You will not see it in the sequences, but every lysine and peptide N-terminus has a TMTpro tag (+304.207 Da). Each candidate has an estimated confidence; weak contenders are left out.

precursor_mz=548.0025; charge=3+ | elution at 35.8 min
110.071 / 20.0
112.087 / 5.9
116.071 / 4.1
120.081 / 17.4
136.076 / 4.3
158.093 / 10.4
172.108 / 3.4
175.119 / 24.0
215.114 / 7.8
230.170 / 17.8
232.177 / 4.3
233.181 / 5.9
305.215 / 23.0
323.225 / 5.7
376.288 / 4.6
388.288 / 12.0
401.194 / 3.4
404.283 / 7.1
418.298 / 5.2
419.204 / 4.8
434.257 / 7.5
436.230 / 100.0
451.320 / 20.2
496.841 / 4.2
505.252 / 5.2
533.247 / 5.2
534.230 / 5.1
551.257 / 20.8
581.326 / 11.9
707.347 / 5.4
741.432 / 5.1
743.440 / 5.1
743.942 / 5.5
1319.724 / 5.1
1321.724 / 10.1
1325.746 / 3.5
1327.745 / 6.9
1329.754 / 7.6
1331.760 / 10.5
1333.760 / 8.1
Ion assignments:
112.087	imm(R-NH3)
120.081	imm(F)
158.093	y1-NH3
175.119	y1
215.114	y2-NH3
305.215	cleaved tag
376.288	a1
404.283	b1
419.204	y4-NH3
436.230	y4
496.841	b4++
534.230	y5-NH3
551.257	y5
707.347	y7
Peptide call: VKVGVN[+0.9840]GFGR
Assignment confidence: near certain
Modifications: deamidation on N6
Elemental formula: C62[13C]14H126N16[15N]4O19
Theoretical neutral mass: 1640.9859 Da
Precursor error: -0.2 ppm
Bonds covered: 6 of 9
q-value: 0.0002
Protein's organism: Homo sapiens
Measured neutral mass: 1640.986 Da
Stretches of unproven order: K2-V3, G7-G9

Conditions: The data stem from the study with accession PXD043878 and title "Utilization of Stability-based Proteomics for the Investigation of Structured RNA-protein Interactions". The sample was taken from Homo sapiens. Recorded for this sample: strain: LNCaP; material: nuclear lysate. Peptides were generated by digestion with trypsin. The instrument was Orbitrap Exploris 480, and the fragmentation method was HCD.